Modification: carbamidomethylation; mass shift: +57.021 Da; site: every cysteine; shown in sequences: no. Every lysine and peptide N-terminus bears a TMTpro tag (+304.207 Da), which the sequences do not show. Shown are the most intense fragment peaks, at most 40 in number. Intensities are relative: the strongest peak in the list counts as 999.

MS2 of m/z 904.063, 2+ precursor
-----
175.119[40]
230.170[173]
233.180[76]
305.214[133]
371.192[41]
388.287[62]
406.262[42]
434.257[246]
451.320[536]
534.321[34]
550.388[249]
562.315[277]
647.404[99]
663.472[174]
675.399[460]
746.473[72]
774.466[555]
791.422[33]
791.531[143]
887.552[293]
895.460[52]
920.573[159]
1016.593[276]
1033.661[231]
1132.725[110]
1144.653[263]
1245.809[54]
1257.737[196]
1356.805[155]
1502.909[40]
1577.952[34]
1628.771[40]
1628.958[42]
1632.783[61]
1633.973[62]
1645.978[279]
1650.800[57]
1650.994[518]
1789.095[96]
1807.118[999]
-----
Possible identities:
1. EQLVLEQLVK - secure
Modified residues: only the fixed ones | Formula: C70[13C]14H145N15[15N]4O23 | Intensity explained: 78% | Precursor neutral mass: 1806.111 Da
Fragment ions:
305.214,tag ion
371.192,int LEQ
406.262,a1
434.257,b1
451.320,y1
534.321,a2
550.388,y2
562.315,b2
647.404,a3
663.472,y3
675.399,b3
746.473,a4
774.466,b4
791.531,y4
887.552,b5
920.573,y5
1016.593,b6
1033.661,y6
1132.725,y7
1144.653,b7
1245.809,y8
1257.737,b8
1356.805,b9
1807.118,precursor

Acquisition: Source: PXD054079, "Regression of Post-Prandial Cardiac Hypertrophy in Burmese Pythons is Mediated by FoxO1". This one is from Python bivittatus. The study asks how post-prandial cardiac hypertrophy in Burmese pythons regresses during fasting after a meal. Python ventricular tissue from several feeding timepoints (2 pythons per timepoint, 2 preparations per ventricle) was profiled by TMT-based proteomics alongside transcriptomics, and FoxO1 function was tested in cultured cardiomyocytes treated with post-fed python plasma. The sample: material: heart ventricle tissue; mixed: pooled feeding timepoints (TMT multiplex). Peptides were produced with trypsin as the protease. Data acquired on Q Exactive HF-X. Charge deconvolution was applied to those fragments whose charge was readable.